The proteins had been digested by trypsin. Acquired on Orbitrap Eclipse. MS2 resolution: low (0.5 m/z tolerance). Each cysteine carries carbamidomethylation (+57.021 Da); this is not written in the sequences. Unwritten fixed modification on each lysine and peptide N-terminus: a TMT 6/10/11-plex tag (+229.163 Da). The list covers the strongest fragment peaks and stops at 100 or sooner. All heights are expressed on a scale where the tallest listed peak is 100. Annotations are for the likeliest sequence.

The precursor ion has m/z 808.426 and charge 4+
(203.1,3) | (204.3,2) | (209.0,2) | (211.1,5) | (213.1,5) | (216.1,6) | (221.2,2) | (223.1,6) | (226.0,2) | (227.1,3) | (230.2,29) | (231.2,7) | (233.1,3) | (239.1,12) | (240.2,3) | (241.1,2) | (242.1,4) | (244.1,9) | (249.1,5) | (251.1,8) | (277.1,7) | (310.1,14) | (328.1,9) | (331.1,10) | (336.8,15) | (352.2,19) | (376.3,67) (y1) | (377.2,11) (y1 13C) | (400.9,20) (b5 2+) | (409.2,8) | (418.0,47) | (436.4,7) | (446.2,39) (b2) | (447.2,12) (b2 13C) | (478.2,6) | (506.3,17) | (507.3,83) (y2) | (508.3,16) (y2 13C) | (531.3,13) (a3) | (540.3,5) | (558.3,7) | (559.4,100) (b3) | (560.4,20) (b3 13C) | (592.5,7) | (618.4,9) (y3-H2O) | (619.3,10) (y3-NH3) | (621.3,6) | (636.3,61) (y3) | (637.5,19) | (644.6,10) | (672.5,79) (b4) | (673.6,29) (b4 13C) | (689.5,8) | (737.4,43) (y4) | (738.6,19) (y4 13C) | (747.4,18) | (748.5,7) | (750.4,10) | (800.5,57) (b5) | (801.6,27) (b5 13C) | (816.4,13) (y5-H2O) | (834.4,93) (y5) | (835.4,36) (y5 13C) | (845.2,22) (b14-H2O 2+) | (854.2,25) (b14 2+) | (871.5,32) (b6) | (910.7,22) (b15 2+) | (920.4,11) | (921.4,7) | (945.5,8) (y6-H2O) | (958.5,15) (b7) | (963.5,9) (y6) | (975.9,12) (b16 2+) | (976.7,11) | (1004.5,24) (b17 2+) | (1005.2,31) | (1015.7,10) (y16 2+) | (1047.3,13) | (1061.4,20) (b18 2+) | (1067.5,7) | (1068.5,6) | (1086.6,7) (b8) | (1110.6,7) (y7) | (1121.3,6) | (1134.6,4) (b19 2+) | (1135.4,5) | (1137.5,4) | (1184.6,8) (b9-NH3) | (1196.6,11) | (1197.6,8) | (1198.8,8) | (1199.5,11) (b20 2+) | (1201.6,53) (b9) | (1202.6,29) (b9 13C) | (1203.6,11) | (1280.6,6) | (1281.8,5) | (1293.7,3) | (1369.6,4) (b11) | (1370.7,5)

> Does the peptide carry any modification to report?
Nope.

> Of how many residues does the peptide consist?
Residue count: 25.

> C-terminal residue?
That is lysine (K).

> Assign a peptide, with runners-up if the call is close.
1. SELIQASQDPAVTHLMGLFEPTEMK (almost certain)